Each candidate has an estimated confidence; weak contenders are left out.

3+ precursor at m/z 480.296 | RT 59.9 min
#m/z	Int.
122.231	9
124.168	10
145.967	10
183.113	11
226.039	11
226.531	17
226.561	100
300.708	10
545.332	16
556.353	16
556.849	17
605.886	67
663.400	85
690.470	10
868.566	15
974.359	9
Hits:
* IDVSRPLITVVAR (prob. 90%)
PTMs: none
Elemental formula: C64H115N19O18
Calculated monoisotopic mass: 1437.8667 Da
Matched intensity: 49%
Backbone bonds with an ion: 4 of 12
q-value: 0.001
Measured neutral mass: 1437.866 Da
Order not fixed by the main ion series: S4-R5, P6-R13
Matched peaks: {"y8": 868.566, "y10^2+": 556.353, "y11^2+": 605.886, "y12^2+": 663.400, "y10^2+ isotope": 556.849}

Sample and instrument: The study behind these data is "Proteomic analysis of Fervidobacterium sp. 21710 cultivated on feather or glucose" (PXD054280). Enzymatic digestion was performed using trypsin. Spectrometer: Orbitrap Exploris 480.